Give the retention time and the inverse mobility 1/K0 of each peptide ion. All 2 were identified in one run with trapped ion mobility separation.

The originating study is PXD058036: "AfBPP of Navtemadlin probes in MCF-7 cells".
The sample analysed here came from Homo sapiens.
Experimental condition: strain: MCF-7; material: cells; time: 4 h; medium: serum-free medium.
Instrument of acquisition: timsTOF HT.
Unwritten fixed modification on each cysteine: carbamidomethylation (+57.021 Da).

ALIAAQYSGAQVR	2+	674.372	9.1	0.973
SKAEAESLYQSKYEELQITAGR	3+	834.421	9.5	0.949